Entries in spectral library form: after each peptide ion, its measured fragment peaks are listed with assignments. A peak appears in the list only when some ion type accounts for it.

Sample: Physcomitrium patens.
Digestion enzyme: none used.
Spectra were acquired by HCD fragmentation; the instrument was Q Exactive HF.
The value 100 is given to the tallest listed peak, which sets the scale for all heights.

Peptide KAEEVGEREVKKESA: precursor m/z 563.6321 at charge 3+
177.087  6 y2
200.140  4 b2
288.119  3 y3-H2O
311.175  3 b3-H2O
434.225  7 y4
557.628  17 p-H2O+++
557.957  100 p-NH3+++
566.801  5 y10++
616.336  8 y11++
628.337  5 b11++
680.859  7 y12++
683.872  5 b12-NH3++
692.384  5 b12++
736.374  6 y13-H2O++
745.378  27 y13++
747.896  5 b13-H2O++
756.906  5 b13++
780.896  63 y14++
Confidence in the match: 99%

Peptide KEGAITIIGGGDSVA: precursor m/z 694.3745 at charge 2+
189.123  18 y2
287.098  18 int(GGGD)
499.288  42 b5
562.248  17 y7
591.311  17 b13-H2O++
675.332  16 y8
713.419  74 b7
808.492  12 b8-H2O
826.504  100 b8
883.525  23 b9
1112.596  27 b12
1181.616  96 b13-H2O
1199.626  73 b13
Confidence in the match: 99%

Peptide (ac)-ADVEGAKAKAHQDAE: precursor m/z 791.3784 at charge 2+
148.060  9 y1
229.082  18 b2
229.118  7 int(VE)
286.139  5 int(VEG)
300.155  41 a3
315.130  5 int(QDA)
328.150  68 b3
444.172  13 y4-H2O
452.189  5 int(AHQD)
457.193  24 b4
462.183  24 y4
499.258  7 y9++
514.215  52 b5
560.791  12 b11++
563.286  50 y11++
585.253  13 b6
599.242  36 y5
616.308  16 b12-NH3++
618.802  8 y12-H2O++
624.820  63 b12++
627.807  29 y12++
670.279  27 y6
673.328  7 b13-H2O++
673.823  10 b13-NH3++
677.341  46 y13++
682.333  100 b13++
708.850  5 b14-H2O++
709.343  12 b14-NH3++
717.852  100 b14++
734.855  24 y14++
766.374  6 b8-H2O
782.374  50 p-H2O++
782.871  71 p-NH3++
784.382  20 b8
798.373  26 y7
869.411  49 y8
912.478  25 b9
965.506  10 b10-H2O
983.515  24 b10
997.506  46 y9
1068.542  14 y10
1107.552  13 y11-H2O
1120.573  46 b11
1125.563  59 y11
1236.595  7 y12-H2O
1254.605  52 y12
Confidence in the match: 99%

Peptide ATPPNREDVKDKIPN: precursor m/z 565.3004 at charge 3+
145.097  15 a2
173.092  14 b2
213.087  3 y2-NH3
230.114  40 y2
252.135  1 b3-H2O
343.197  3 y3
357.711  3 y6++
398.733  1 y7-NH3++
407.246  16 y7++
471.294  2 y4
475.589  3 y12+++
485.311  2 int(KDKI)
507.940  100 y13+++
541.622  3 y14+++
559.299  5 p-H2O+++
586.319  4 y5
598.326  5 y10-H2O++
704.368  4 y12-NH3++
709.327  7 int(PPNRED)
712.879  20 y12++
714.414  1 y6
723.888  2 b13-H2O++
732.892  2 b13++
752.893  6 y13-NH3++
761.405  48 y13++
881.411  8 b8
1195.639  4 y10-H2O
Confidence in the match: 99%

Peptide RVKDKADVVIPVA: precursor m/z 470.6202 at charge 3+
171.113  3 y2-H2O
286.176  11 y3
456.767  13 b8++
499.303  3 b4
506.301  53 b9++
562.843  100 b10++
611.370  5 b11++
660.905  3 b12++
912.524  4 b8
Confidence in the match: 99%

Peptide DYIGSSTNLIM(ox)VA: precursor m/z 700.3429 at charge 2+
136.076  15 immonium Y
171.113  4 y2-H2O
189.123  40 y2
219.116  31 int(M(ox)V-CO)
247.111  28 int(M(ox)V)
251.103  90 a2
261.127  15 int(IM(ox))
279.098  100 b2
336.159  35 y3
360.194  5 int(IM(ox)V)
374.211  8 int(LIM(ox))
392.182  17 b3
449.203  8 b4
449.242  10 y4
488.254  5 int(NLIM(ox))
518.225  4 b5-H2O
536.236  5 b5
605.258  4 b6-H2O
706.301  4 b7-H2O
838.356  7 b8
934.422  6 b9-NH3
951.440  36 b9
1046.512  5 b10-H2O
1047.502  9 b10-NH3
1064.523  13 b10
1193.557  4 b11-H2O
1211.554  7 b11
Confidence in the match: 99%